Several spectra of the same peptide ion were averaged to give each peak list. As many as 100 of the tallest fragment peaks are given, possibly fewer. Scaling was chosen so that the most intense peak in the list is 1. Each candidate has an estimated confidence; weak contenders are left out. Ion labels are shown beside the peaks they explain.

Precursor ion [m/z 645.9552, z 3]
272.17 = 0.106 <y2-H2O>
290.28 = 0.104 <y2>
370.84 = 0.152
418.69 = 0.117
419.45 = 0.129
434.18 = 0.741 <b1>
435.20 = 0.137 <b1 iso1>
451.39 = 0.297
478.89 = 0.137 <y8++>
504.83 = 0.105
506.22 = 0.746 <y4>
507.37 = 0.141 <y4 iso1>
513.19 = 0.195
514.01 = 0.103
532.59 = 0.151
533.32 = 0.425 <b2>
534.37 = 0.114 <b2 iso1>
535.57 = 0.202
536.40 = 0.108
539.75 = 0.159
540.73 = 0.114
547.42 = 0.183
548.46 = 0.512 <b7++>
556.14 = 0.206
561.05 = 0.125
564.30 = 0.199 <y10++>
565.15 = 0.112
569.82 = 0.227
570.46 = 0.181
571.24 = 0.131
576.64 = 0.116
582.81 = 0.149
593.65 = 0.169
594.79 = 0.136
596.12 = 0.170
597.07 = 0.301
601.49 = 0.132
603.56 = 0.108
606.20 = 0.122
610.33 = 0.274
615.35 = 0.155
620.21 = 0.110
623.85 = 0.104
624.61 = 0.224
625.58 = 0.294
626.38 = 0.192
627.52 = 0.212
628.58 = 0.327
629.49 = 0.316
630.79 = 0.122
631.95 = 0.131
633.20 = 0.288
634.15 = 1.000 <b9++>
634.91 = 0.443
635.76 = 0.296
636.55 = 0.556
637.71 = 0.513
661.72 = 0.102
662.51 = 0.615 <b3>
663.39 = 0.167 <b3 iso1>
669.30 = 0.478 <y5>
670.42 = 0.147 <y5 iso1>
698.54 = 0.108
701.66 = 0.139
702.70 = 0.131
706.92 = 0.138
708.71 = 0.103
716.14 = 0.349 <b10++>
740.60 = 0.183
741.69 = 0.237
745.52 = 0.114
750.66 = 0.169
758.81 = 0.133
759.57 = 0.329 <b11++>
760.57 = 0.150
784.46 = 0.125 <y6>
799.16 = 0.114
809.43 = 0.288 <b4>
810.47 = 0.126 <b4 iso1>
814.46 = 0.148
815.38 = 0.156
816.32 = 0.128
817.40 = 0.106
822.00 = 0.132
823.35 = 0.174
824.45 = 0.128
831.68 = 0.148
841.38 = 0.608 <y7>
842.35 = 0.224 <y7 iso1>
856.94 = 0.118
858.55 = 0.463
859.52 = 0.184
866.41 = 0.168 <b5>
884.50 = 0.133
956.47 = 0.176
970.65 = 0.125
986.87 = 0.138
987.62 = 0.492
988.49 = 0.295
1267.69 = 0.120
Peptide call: [iTRAQ8plex]-EVEFGNDGDYSEDR (99%)
Modifications: an iTRAQ 8-plex tag on the N-terminus
Matched intensity: 36%
Cleavages seen: 12 of 13
Protein: Methionine--tRNA ligase, chloroplastic/mitochondrial (OVA1, Q9M2T9)
Protein's organism: Arabidopsis thaliana
Order not shown by the fragments: D13-R14

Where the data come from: Taxon: Arabidopsis thaliana. Fragmented using CID. Fragment masses are of low resolution, good to about 0.5 m/z.